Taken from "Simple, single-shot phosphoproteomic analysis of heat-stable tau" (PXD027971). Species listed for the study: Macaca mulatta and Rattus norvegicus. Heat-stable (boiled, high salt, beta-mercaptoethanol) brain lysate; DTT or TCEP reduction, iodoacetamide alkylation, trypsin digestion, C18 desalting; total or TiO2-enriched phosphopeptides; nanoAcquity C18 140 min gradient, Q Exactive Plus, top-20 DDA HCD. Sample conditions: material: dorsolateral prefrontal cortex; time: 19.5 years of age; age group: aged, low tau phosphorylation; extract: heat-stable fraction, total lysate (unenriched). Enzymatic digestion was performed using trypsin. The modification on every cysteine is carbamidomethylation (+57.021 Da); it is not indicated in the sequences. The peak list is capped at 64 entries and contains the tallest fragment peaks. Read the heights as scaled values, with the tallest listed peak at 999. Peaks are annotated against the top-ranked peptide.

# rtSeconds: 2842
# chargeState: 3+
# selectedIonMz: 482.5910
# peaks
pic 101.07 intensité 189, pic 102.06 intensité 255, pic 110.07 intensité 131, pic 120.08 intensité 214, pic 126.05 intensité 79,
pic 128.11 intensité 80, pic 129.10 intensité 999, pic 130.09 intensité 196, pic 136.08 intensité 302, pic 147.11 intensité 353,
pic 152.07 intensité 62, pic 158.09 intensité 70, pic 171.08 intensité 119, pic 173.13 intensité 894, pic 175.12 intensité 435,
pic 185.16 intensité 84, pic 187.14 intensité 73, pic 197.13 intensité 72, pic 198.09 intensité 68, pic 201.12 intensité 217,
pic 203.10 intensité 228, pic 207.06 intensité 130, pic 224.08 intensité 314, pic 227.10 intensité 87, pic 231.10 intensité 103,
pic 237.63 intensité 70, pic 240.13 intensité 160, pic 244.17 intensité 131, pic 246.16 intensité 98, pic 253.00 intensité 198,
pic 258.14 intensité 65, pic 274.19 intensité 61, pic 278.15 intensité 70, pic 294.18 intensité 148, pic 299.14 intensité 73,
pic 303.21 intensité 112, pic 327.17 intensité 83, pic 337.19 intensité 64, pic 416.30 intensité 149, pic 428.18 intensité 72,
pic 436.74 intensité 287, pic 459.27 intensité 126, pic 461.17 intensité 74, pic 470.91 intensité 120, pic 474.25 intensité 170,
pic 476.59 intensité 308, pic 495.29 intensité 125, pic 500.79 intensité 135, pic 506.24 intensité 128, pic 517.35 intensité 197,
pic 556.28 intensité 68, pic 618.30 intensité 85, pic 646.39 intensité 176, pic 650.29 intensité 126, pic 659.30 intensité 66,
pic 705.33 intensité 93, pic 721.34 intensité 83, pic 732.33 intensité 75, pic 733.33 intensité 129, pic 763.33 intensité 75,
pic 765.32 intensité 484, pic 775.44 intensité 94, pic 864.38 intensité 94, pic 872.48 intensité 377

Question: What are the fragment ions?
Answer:
y1+ +R 175.12
y2+ +K 303.21
y3+ +L 416.30
y4+ +T 517.35
y5+ +E 646.39
y7+ +PE 872.48
y7++ 436.74
y8++ +K 500.79
y1-NH3+ 158.09
b2-H2O+ 198.09
b3-H2O+ 299.14
b4-H2O+ 428.18
b5-H2O+ 556.28
b6-H2O++ 327.17
a1+ 101.07
parent-H2O+++ 476.59
E immonium 102.06

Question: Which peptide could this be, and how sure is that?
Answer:
- QSTEKPEETLKR | 0.99

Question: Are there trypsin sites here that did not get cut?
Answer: 1 skipped, after K11.

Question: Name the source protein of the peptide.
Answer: A-kinase anchoring protein 12 (AKAP12, F7FKM0, Macaca mulatta), residues 234 to 245 (not unique: other genes encoding it, 1).